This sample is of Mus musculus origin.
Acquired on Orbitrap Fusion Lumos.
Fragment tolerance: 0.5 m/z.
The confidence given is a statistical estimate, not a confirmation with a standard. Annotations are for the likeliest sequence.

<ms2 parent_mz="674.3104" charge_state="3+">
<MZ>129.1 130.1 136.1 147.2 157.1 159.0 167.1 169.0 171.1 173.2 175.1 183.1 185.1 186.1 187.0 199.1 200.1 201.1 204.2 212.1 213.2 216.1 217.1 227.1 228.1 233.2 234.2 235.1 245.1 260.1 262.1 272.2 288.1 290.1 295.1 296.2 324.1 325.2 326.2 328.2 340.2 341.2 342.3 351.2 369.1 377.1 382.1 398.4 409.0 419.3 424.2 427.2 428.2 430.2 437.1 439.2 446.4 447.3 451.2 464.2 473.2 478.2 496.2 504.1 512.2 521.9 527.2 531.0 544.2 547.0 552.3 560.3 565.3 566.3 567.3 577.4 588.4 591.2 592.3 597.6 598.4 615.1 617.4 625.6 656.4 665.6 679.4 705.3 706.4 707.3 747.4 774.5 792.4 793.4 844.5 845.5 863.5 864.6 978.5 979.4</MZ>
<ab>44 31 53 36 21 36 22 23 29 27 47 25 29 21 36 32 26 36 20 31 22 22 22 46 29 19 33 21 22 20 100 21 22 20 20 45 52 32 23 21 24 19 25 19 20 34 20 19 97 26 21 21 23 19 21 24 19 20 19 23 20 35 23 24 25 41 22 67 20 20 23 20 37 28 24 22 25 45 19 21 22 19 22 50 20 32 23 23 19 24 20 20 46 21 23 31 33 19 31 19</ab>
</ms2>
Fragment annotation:
- y2, 262.1
- b9-H3PO4++, 531.0
- b2, 324.1
- y1, 175.1
- y7, 792.4
- a2, 296.2
- y5, 591.2
- b4, 565.3
- W immonium, 159.0
- y4, 478.2
- y3, 377.1
- y8, 863.5
- y9, 978.5
- b6, 845.5
- y6, 705.3
- b7-H3PO4, 844.5
- y7 isotope, 793.4
- b3, 437.1
- y1-H2O, 157.1
- b6-H3PO4, 747.4
- y5 isotope, 592.3
- y9 isotope, 979.4
- y8 isotope, 864.6
Best candidate: HWLQLS(ph)PTDASNLTDSR
Conf.: probable
Lower-ranked matches: n/a
PTMs: phosphorylation on S6
Chemical formula: C83H130N25O32P
Theoretical neutral mass: 2019.9051 Da
Explained intensity: 29%
Bond coverage: 13 of 16
Protein match: Ral GTPase-activating protein subunit alpha-2 (Ralgapa2, A3KGS3)
Location: 888-904
Taxon: Mus musculus
Neutral mass: 2019.909 Da